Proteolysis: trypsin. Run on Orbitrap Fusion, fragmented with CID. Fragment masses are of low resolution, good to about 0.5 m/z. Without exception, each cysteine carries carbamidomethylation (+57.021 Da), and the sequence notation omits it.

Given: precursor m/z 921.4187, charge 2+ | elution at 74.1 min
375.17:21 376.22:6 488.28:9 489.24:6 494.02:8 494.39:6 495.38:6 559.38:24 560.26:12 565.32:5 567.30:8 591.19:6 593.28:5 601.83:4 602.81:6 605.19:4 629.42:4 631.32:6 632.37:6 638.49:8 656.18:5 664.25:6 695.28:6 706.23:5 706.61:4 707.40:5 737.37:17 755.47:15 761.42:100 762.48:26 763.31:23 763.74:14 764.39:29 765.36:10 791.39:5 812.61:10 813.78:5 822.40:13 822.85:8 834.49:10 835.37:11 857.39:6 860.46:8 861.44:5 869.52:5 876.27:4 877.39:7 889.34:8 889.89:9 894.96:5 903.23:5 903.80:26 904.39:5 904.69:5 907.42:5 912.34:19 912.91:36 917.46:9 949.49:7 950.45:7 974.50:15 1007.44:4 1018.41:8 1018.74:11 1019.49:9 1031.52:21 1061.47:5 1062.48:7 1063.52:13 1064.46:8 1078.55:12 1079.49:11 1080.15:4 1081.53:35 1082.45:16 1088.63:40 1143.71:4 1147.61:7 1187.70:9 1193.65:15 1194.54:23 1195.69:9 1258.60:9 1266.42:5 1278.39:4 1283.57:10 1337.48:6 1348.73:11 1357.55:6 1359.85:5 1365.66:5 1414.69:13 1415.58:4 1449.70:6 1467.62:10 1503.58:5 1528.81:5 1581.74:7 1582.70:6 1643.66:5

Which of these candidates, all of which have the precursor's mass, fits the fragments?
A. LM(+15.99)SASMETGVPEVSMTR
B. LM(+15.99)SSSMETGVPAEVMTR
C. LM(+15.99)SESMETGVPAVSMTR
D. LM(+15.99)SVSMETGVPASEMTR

Answer C: LM(+15.99)SESMETGVPAVSMTR. Number of matched b and y ions: 7 for A, 3 for B, 15 for C and 3 for D.

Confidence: good
Peaks accounted for:
761.42 y7
1081.53 b10
762.48 y7 13C
912.34 precursor-H2O++
1082.45 b10 13C
1063.52 b10-H2O
1018.74 y10
1348.73 b13
917.46 y9
1064.46 b10-H2O 13C
860.46 y8
1581.74 y15
1147.61 y11
695.28 b6
1582.70 y15 13C
664.25 y6
494.39 y4
1365.66 y13
861.44 y8 13C
791.39 y15++
593.28 y5
907.42 b8-H2O